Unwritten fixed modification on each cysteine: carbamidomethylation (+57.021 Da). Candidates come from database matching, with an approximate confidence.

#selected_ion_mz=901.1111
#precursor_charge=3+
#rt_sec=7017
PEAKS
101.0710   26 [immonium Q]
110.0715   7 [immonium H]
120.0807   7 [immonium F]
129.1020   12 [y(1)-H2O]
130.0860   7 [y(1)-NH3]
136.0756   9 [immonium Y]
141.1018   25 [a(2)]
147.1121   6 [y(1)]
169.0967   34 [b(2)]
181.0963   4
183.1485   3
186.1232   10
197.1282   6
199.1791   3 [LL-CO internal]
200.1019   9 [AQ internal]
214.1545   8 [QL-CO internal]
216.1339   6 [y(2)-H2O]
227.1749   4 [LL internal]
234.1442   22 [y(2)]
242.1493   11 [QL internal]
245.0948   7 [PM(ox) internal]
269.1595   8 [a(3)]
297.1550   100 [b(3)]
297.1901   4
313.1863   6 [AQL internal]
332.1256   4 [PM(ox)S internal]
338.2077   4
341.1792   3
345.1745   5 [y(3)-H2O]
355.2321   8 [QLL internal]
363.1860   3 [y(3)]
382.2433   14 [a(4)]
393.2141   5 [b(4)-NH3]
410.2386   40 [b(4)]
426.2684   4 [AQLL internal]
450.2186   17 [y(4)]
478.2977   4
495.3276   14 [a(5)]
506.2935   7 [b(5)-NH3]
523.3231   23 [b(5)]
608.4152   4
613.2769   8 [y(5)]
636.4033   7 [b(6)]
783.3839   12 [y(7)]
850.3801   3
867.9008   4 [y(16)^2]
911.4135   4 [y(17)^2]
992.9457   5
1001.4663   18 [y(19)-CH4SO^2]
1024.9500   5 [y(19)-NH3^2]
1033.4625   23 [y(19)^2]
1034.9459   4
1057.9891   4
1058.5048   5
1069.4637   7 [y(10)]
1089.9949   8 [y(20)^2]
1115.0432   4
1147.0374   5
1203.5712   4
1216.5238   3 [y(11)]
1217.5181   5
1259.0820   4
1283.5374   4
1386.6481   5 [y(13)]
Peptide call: PAQLLLPM(ox)SPNHGLFGNDGLYSESK
How sure: probable, 90%
Runners-up: PAQLLLP(ox)MSPNHGLFGNDGLYSESK [outside chance, 10%]
The doubt is over which residue is modified.
Mods: oxidation on M8
Elemental formula: C120H185N31O38S
Error: -3.8 ppm
Backbone bonds with an ion: 16 of 24
From protein: Fatty acid synthase subunit alpha (DASC09_027220, A0AAV5QKT0)
Precursor neutral mass: 2700.311 Da
Stretches of unproven order: P1-A2, P7-M8, P10-H12, G13-L14, G16-D18, G19-L20

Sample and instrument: The sample was sourced from Saccharomycopsis capsularis. Conditions of this sample: strain: CBS7262; material: cells; time: vegetative growth, 3 days; medium: YPD agar. The peptides come from proteins digested with trypsin. For these measurements the instrument was Q Exactive and fragmentation was done by HCD.